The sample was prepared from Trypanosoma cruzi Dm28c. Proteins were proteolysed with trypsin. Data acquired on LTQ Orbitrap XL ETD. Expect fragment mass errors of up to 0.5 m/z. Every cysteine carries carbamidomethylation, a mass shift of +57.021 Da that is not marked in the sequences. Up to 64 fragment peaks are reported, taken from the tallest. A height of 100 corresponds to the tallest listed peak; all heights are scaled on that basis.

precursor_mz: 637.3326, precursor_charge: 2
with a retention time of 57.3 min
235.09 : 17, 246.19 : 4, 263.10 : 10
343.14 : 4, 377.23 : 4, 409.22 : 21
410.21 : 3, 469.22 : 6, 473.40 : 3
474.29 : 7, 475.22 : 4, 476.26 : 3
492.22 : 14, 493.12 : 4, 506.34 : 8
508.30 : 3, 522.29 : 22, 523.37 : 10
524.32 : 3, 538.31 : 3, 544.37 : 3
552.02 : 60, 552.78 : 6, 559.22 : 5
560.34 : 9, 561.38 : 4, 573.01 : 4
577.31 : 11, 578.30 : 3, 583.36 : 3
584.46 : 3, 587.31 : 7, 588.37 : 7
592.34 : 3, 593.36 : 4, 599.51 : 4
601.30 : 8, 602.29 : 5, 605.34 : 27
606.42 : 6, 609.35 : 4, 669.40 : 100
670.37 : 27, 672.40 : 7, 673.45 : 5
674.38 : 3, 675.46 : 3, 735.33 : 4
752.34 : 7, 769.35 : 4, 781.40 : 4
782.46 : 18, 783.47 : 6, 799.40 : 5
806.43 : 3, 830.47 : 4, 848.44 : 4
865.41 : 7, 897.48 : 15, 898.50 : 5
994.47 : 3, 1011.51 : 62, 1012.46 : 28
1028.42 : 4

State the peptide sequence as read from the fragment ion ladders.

Given a precursor m/z of 637.3326 and a charge of 2+, the neutral mass equals 1272.651 Da.

The y series is read from the C-terminus and starts from water plus a proton (19.018):
y2 246.19: +227.17 = tentatively A + R, or K/Q + V, or L/I + N, order unknown
y3 409.22: +163.03 = Y
y4 522.29: +113.07 = L/I
y5 669.40: +147.11 = F
y6 782.46: +113.06 = L/I
y7 897.48: +115.02 = D
y8 1011.51: +114.03 = N
From the final y ion to the full peptide (MH+): 262.15 = tentatively D + F, or D + M(+15.99), or M + M, or V + Y, order unknown

b-ion ladder, read starting at the N-terminus, from a single proton (1.007):
b2 263.10: +262.09 = tentatively D + F, or D + M(+15.99), or M + M, or V + Y, order unknown
b3 377.23: +114.13 = N
b4 492.22: +114.99 = D
b5 605.34: +113.12 = L/I
b6 752.34: +147.00 = F
b7 865.41: +113.07 = L/I
b8 1028.42: +163.01 = Y
Gap from the last b ion to MH+ - H2O: 227.23 = tentatively A + R, or K/Q + V, or L/I + N, order unknown

Combined: {262.09}NDLFLY{227.17}. These steps give only the mass of each gap. L is written for L/I.

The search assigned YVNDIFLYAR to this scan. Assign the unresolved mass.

The gap of 262.09 is YV, calculated 262.132.
The gap of 227.17 is AR, calculated 227.138.
Its calculated mass is 1272.650 Da, and the precursor gives 1272.651.

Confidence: almost certain
Fragment ions:
y5 669.40
y8 1011.51
y8 iso1 1012.46
y5 iso1 670.37
b5 605.34
y4 522.29
y3 409.22
y6 782.46
a2 235.09
y7 897.48
b4 492.22
a5 577.31
b2 263.10
y4 iso1 523.37
b4-H2O 474.29
b7 865.41
b5-H2O 587.31
b6 752.34
y6 iso1 783.47
b5 iso1 606.42
y7 iso1 898.50
y2 246.19
b3 377.23
b4 iso1 493.12
b7-NH3 848.44
b8 1028.42
b6-NH3 735.33
y3 iso1 410.21
y8-NH3 994.47